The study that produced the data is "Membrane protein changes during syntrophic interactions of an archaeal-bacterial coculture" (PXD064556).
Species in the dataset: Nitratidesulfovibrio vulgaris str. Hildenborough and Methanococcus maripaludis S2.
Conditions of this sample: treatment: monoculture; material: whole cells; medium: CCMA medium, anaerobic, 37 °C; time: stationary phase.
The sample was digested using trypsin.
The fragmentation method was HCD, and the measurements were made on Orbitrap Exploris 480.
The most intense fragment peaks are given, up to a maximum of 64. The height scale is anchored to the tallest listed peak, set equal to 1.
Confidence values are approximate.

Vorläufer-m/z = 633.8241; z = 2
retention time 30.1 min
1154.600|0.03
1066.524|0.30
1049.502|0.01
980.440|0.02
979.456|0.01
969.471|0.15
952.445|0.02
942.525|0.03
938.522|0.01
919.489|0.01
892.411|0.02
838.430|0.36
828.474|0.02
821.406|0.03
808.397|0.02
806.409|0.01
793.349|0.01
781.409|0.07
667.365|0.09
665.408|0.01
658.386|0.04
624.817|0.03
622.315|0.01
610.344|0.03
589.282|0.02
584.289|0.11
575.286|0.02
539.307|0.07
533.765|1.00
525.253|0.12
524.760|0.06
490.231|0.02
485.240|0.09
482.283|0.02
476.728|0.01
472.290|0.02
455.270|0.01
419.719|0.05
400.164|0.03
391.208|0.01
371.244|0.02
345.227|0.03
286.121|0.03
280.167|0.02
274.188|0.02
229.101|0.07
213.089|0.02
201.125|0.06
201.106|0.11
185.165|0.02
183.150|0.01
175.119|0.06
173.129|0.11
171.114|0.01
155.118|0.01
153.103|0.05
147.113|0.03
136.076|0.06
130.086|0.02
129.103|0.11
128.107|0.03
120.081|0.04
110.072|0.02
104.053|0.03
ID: VTPMGNGAGHAVR
How sure: secure
Modifications: none
Matched intensity: 80%
Bond coverage: 12 of 12
Species: Methanococcus maripaludis
Termini: one end was not made by the enzyme
Peak assignments:
1154.600|0.03 = unknown
1066.524|0.30 = y11
1049.502|0.01 = y11-NH3
980.440|0.02 = unknown
979.456|0.01 = unknown
969.471|0.15 = y10
952.445|0.02 = y10-NH3
942.525|0.03 = unknown
938.522|0.01 = unknown
919.489|0.01 = unknown
892.411|0.02 = unknown
838.430|0.36 = y9
828.474|0.02 = unknown
821.406|0.03 = y9-NH3
808.397|0.02 = unknown
806.409|0.01 = unknown
793.349|0.01 = unknown
781.409|0.07 = y8
667.365|0.09 = y7
665.408|0.01 = unknown
658.386|0.04 = unknown
624.817|0.03 = precursor-H2O++
622.315|0.01 = unknown
610.344|0.03 = y6
589.282|0.02 = unknown
584.289|0.11 = y12++
575.286|0.02 = y12-H2O++
539.307|0.07 = y5
533.765|1.00 = y11++
525.253|0.12 = y11-NH3++
524.760|0.06 = unknown
490.231|0.02 = unknown
485.240|0.09 = y10++
482.283|0.02 = y4
476.728|0.01 = y10-NH3++
472.290|0.02 = unknown
455.270|0.01 = unknown
419.719|0.05 = y9++
400.164|0.03 = int(PMGN)
391.208|0.01 = y8++
371.244|0.02 = unknown
345.227|0.03 = y3
286.121|0.03 = int(PMG)
280.167|0.02 = b3-H2O
274.188|0.02 = y2
229.101|0.07 = int(PM)
213.089|0.02 = unknown
201.125|0.06 = b2
201.106|0.11 = int(PM-CO)
185.165|0.02 = unknown
183.150|0.01 = unknown
175.119|0.06 = y1
173.129|0.11 = a2
171.114|0.01 = int(AV)
155.118|0.01 = unknown
153.103|0.05 = unknown
147.113|0.03 = unknown
136.076|0.06 = unknown
130.086|0.02 = unknown
129.103|0.11 = unknown
128.107|0.03 = unknown
120.081|0.04 = unknown
110.072|0.02 = imm(H)
104.053|0.03 = imm(M)